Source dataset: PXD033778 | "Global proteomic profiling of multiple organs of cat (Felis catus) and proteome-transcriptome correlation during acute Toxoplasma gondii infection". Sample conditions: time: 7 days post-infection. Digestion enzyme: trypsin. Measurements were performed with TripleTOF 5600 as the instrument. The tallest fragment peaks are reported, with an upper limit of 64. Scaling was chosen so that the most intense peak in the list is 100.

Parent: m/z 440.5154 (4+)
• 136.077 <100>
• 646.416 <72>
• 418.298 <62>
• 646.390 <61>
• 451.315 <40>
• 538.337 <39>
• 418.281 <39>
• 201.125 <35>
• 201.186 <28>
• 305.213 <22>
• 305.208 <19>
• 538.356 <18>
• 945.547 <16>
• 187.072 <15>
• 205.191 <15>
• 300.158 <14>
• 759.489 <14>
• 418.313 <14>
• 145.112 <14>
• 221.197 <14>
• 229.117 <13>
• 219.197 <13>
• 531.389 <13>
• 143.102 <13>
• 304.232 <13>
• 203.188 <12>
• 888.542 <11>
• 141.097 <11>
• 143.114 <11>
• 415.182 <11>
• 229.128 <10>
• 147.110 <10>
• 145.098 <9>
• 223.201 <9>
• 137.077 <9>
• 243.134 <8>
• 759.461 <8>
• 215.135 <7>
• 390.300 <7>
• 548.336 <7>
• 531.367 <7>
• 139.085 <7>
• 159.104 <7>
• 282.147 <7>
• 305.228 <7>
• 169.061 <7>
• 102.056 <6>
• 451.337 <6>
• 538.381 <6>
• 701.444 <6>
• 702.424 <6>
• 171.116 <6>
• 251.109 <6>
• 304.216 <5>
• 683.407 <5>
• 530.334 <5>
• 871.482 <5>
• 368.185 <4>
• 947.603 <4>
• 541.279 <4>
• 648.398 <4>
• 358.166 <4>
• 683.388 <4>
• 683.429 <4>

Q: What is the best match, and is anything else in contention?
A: (+304.21)-LLDIEGLYSK(+304.21) [very high]

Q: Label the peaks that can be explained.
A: y1 at 451.32, y2 at 538.36, b1 at 418.30, b2 at 531.39, b3 at 646.42, b4 at 759.49, b5 at 888.54, b6 at 945.55, y3-H2O at 683.41, a1 at 390.30, IEG-H2O internal at 282.15, IEG internal at 300.16, DIE internal at 358.17, DIEG internal at 415.18, imm(E) at 102.06, imm(Y) at 136.08, tag ion at 305.21